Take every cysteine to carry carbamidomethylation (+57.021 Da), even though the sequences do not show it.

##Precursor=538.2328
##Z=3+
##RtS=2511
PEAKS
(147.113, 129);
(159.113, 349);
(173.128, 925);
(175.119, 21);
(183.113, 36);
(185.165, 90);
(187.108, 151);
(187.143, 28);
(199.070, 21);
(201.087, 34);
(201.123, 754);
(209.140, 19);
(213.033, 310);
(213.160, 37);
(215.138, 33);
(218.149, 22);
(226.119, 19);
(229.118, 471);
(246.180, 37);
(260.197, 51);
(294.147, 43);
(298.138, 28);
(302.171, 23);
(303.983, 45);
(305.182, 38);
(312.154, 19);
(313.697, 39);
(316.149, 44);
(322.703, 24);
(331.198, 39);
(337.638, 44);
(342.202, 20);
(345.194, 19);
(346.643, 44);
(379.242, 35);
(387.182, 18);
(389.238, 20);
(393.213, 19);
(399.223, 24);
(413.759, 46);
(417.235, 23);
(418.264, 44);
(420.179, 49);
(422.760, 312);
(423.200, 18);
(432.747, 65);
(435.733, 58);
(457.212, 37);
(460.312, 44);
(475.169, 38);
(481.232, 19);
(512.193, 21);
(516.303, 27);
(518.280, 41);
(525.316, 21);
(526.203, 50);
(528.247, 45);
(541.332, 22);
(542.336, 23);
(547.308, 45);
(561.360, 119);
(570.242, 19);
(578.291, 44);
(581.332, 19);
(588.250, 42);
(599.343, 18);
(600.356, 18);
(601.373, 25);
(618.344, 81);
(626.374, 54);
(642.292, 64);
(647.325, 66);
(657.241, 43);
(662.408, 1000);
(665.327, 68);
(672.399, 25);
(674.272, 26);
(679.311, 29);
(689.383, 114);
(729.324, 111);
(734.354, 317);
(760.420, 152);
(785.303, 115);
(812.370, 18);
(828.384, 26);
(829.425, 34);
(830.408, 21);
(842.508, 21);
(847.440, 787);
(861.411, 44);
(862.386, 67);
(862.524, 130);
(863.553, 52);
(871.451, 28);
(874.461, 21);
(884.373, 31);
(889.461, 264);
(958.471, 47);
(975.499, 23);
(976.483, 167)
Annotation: 147.113 (y(1)+ +K); 294.147 (y(2)+ +M[Oxidation]); 457.212 (y(3)+ +Y); 528.247 (y(4)+ +A); 642.292 (y(5)+ +N); 729.324 (y(6)+ +S); 828.384 (y(7)+ +V); 526.203 (b(4)+); 657.241 (b(5)+ +M); 785.303 (b(6)+ +Q); 884.373 (b(7)+ +V); 393.213 (y(3)-CH4SO+); 578.291 (y(5)-CH4SO+); 665.327 (y(6)-CH4SO+)
Rank 1: SWHDMQVSNAYM[Oxidation]K
Confidence in the match: fairly confident, 90%
Mods: oxidation on M12
Calculated mass: 1611.6810 Da
Precursor mass error: -2.7 ppm
Matched intensity: 9%
Bonds covered: 9 of 12
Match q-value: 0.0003
Protein's organism: Bos taurus
Neutral mass: 1611.677 Da
Order not fixed by the main ion series: S1-D4
Likely also present: SVEAAAELSAK (2+, m/z 538.29): 187.108 (b(2)+); 218.149 (y(2)+); 305.182 (y(3)+); 316.149 (b(3)+); 418.264 (y(4)+); 547.308 (y(5)+); 618.344 (y(6)+); 689.383 (y(7)+); 760.420 (y(8)+); 889.461 (y(9)+)

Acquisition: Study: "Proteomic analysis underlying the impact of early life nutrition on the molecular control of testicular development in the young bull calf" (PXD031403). Organism of origin: Bos taurus. Digestion of the proteins employed trypsin. Run on Q Exactive, fragmented with HCD.